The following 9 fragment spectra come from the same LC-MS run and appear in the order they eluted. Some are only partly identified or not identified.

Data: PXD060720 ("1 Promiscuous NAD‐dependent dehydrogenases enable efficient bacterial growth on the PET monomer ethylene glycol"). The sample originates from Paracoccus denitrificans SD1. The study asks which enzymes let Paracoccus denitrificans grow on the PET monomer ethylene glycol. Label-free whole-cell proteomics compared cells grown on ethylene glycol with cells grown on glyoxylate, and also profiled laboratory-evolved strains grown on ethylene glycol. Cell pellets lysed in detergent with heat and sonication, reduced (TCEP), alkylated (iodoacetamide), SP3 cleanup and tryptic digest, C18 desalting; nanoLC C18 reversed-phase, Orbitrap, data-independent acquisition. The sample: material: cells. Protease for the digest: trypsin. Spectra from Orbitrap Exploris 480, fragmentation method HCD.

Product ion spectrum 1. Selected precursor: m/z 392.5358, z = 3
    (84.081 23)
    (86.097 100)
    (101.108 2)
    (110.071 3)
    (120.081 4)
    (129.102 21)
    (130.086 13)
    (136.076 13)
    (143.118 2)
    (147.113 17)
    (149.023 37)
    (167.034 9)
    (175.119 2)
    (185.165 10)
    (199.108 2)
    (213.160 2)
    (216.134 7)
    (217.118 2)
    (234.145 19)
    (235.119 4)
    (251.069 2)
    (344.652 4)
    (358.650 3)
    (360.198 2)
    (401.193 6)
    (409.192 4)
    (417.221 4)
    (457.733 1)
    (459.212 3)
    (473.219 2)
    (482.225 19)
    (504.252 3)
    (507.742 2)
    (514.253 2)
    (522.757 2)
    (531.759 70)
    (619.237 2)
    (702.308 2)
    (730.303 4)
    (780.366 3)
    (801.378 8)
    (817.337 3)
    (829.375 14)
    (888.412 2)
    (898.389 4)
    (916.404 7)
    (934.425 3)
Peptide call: unassigned

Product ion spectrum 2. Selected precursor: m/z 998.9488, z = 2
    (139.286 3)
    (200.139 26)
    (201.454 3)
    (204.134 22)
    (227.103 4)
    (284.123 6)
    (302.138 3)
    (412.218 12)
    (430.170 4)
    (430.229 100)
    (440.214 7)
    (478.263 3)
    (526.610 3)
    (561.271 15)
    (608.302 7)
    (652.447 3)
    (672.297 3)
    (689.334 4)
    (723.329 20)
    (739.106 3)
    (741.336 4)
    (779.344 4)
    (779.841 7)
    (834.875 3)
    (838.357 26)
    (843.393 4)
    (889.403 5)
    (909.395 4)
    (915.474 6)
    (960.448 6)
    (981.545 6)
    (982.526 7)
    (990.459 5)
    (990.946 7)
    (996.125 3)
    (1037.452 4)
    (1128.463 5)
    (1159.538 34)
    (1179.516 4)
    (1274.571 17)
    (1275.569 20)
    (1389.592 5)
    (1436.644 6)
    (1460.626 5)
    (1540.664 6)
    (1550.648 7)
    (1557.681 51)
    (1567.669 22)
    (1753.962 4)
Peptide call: no peptide assigned

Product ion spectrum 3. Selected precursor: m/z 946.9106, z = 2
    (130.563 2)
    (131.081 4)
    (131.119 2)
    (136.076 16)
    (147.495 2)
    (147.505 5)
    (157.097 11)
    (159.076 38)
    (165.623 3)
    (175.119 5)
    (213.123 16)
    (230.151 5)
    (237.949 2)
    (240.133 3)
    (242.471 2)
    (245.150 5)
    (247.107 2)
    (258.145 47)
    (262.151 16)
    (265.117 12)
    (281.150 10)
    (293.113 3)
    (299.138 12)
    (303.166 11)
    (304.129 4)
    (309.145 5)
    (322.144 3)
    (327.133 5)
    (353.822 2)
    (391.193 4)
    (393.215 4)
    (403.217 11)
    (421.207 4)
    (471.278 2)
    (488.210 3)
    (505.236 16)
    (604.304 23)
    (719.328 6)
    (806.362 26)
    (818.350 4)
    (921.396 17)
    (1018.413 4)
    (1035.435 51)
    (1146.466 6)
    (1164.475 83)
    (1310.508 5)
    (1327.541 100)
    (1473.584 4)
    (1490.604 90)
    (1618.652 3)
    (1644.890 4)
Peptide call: no confident match

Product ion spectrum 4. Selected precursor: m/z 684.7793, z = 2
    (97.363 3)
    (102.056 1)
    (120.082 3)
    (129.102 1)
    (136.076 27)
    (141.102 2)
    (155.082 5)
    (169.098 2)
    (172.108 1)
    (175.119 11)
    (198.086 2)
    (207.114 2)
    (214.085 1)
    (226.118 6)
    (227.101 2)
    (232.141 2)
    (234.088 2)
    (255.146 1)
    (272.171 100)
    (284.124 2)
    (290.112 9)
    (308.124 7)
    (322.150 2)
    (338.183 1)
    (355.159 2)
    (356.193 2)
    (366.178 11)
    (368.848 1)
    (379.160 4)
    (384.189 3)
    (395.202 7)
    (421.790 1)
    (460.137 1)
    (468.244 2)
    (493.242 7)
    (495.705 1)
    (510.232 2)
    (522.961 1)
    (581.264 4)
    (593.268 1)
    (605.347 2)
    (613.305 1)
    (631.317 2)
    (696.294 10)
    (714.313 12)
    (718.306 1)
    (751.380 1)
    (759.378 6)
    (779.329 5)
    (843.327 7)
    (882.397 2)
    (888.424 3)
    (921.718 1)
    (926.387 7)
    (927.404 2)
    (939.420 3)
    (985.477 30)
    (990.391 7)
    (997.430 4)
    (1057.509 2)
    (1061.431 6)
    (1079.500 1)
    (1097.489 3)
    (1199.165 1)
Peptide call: unknown
Some peaks fit a peptide that may have been co-isolated: GTGPAPEGAIMDPR (2+, m/z 684.83): 175.119 (y1); 272.171 (y2); 384.189 (b5); 759.378 (y7); 888.424 (y8); 985.477 (y9); 1097.489 (b12)

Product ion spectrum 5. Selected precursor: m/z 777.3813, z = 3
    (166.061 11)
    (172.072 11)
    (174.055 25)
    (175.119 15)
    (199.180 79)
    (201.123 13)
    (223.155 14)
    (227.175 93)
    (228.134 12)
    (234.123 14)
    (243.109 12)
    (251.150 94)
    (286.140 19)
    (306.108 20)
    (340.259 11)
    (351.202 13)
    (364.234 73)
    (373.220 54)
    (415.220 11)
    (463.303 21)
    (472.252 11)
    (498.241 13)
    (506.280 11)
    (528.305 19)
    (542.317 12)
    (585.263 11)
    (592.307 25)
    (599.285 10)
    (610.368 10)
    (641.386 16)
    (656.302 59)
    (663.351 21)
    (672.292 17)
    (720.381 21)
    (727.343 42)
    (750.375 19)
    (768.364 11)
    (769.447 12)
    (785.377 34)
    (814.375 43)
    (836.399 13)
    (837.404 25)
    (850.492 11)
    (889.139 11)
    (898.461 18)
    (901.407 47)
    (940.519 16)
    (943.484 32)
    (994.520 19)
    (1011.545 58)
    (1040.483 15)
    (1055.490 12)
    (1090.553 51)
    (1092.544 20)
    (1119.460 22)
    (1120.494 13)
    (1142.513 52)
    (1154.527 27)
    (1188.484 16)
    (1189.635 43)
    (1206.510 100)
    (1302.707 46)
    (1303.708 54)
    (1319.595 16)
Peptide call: unidentified

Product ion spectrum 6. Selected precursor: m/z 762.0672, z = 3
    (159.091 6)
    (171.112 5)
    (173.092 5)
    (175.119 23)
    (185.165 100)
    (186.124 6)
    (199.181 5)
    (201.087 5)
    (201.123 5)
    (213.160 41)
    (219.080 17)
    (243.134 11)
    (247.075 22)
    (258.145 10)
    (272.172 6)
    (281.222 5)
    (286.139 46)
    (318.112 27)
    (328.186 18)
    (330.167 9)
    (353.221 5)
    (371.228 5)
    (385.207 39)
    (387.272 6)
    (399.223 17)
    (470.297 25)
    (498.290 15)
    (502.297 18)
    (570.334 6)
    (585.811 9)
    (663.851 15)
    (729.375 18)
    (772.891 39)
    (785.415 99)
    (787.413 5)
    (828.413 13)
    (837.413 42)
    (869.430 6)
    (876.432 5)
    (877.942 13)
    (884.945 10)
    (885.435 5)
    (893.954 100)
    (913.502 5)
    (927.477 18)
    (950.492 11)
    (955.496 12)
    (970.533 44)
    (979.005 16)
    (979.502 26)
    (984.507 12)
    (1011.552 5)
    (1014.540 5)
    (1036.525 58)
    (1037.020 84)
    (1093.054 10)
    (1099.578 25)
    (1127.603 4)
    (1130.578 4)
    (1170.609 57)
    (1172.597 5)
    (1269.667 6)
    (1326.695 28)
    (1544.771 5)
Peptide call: not identified

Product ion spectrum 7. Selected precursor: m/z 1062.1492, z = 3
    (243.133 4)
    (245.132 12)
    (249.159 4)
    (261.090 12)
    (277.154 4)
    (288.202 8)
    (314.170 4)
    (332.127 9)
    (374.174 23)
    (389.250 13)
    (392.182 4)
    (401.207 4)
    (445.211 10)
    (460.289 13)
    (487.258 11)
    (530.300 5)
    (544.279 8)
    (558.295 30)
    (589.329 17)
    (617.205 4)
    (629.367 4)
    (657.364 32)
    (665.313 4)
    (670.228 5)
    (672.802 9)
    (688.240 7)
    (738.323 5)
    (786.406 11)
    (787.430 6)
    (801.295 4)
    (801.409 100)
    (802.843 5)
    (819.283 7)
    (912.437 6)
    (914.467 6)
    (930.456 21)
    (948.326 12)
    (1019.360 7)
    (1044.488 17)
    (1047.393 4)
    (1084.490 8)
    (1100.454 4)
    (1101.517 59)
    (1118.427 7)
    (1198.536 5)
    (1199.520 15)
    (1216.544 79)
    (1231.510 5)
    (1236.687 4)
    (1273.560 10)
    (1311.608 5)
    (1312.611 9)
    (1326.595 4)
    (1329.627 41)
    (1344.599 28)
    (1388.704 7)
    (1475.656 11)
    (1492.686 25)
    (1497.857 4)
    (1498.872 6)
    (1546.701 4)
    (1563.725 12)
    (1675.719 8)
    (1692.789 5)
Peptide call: no confident match

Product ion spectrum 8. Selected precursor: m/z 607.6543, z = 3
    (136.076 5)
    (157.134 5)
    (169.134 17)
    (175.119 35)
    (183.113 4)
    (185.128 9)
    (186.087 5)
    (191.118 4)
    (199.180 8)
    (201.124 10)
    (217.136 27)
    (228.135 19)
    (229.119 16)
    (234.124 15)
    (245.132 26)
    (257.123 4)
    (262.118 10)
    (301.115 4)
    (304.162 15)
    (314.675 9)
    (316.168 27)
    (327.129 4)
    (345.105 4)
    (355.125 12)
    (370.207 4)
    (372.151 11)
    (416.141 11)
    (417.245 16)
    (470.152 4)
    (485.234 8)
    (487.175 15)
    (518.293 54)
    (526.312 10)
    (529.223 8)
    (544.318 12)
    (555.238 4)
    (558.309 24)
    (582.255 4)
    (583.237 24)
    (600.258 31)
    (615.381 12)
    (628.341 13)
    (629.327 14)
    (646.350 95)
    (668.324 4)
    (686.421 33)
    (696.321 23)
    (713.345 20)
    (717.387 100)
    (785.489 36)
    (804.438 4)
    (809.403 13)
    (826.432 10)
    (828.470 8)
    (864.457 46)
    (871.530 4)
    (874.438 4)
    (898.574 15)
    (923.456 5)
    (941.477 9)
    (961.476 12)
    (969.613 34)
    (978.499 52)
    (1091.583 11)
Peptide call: no confident match

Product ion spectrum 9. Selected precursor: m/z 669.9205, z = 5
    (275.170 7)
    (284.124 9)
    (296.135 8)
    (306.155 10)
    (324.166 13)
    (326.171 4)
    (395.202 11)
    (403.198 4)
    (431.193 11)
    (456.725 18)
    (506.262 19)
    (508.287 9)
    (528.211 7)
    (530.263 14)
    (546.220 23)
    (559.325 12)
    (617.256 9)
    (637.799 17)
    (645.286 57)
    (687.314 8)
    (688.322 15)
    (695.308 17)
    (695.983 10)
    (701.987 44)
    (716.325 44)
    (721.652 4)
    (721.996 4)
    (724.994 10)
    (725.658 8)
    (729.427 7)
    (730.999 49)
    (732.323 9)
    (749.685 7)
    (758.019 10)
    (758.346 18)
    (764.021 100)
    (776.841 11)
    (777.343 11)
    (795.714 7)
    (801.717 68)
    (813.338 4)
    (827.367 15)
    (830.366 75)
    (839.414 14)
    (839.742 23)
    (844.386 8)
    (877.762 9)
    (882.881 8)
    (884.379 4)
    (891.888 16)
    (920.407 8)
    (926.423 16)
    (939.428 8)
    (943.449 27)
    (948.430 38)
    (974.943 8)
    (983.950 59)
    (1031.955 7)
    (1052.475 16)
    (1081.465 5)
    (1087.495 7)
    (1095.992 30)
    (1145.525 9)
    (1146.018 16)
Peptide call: no confident match